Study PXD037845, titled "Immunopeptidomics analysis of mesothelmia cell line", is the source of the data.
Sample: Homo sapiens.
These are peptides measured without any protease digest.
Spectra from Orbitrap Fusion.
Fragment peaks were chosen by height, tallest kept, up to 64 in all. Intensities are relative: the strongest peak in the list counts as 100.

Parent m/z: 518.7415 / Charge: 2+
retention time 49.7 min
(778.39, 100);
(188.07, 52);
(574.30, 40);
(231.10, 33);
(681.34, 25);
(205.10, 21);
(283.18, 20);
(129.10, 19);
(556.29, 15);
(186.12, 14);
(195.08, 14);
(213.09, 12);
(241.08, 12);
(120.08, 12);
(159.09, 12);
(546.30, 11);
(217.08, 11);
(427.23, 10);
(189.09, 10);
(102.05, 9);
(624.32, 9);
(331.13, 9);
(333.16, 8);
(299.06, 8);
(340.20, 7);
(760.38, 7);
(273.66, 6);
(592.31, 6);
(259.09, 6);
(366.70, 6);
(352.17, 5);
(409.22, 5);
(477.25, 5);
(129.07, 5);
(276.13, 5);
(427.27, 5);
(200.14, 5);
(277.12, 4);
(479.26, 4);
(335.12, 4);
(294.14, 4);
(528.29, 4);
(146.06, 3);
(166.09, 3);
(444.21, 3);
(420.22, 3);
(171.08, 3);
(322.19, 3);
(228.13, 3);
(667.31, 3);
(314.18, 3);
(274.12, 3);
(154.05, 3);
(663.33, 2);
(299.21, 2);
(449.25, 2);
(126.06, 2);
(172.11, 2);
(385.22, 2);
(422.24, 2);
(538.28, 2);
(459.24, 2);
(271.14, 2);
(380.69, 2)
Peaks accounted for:
y1+: 205.10
y2+: 352.17
y5+: 624.32
y6+: 681.34
y7+: 778.39
b2+: 259.09
y6-H2O+: 663.33
y7-H2O+: 760.38
y7-H2O++: 380.69
b2-H2O+: 241.08
b7-H2O+: 667.31
a1+: 102.05
a2+: 231.10
internal GK: 186.12
internal PGK: 283.18
internal PGKG: 340.20
internal KGSF: 420.22
internal PGKGS: 427.23
internal PGKGSF: 574.30
Imm-F: 120.08
Imm-W: 159.09
Ranking: {"EEPGKGSFW": "near certain"}
Modified residues: none
Chemical formula: C48H65N11O15
Calculated monoisotopic mass: 1035.4662 Da
Share of listed intensity explained: 56%
Bonds covered: 5 of 8
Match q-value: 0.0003
Observed mass: 1035.468 Da
Likely co-fragmented peptide: SENLLGKQF [z=2] - y1+ 166.09, b2+ 217.08, y2+ 294.14, b3+ 331.13, y3+ 422.24, b4+ 444.21, y4+ 479.26